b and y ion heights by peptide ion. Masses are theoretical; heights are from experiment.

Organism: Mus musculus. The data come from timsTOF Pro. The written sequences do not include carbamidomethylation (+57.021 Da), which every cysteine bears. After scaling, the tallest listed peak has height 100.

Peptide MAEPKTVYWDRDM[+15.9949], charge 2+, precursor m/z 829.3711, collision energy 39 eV
332.127	100	b3
429.180	10	b4
437.181	10	y3
552.208	64	y4
557.275	76	b5
658.323	52	b6
738.288	22	y5
757.391	69	b7
901.351	69	y6
920.455	25	b8
1000.419	78	y7
1101.467	86	y8

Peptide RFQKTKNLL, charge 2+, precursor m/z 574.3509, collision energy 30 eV
359.229	59	y3
432.235	100	b3
487.324	47	y4
560.330	34	b4
588.372	84	y5
661.378	45	b5
716.466	38	y6
789.473	51	b6
903.516	21	b7
991.594	23	y8

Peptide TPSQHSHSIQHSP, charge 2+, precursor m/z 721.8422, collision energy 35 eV
340.162	100	y3
414.198	56	b4
468.220	94	y4
551.257	67	b5
638.289	70	b6
668.336	84	y6
775.348	52	b7
805.395	70	y7
892.427	56	y8
1103.523	76	b10

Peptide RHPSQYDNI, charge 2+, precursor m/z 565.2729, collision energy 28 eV
478.252	88	b4
524.235	81	y4
606.311	56	b5
652.294	40	y5
769.374	83	b6
836.378	100	y7
884.401	51	b7
998.444	48	b8

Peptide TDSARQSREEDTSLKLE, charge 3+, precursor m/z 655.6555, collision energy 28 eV
389.239	61	y3
451.726	60	b8^2+
516.247	100	b9^2+
531.252	23	b5
638.282	68	b11^2+
659.311	33	b6
688.805	39	b12^2+
690.403	38	y6
732.321	32	b13^2+
788.864	64	b14^2+
852.911	80	b15^2+

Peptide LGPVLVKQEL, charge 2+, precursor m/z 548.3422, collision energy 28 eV
367.234	91	b4
480.318	83	b5
579.386	70	b6
616.366	87	y5
707.481	100	b7
729.451	91	y6
828.519	32	y7
925.572	80	y8
982.593	50	y9

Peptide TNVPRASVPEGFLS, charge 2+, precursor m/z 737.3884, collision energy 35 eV
315.166	43	b3
649.319	100	y6
726.389	39	b7
748.388	32	y7
825.458	96	b8
1051.553	25	b10

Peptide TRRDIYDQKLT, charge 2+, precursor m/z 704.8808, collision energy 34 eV
489.303	100	y4
604.330	68	y5
642.368	74	b5
767.393	71	y6
880.477	32	y7
920.458	97	b7
1048.517	40	b8

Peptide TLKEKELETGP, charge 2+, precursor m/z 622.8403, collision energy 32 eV
403.182	35	y4
472.277	32	b4
516.266	97	y5
600.372	54	b5
645.309	37	y6
729.414	54	b6
773.404	31	y7
842.498	88	b7
902.447	100	y8
971.541	80	b8
1030.542	92	y9
1072.589	93	b9

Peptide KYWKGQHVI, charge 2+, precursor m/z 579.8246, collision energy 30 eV
368.229	100	y3
478.245	43	b3
496.288	46	y4
553.309	78	y5
606.340	44	b4
663.361	55	b5
681.404	69	y6
791.420	32	b6
867.484	99	y7
928.479	53	b7
1027.547	44	b8
1030.547	50	y8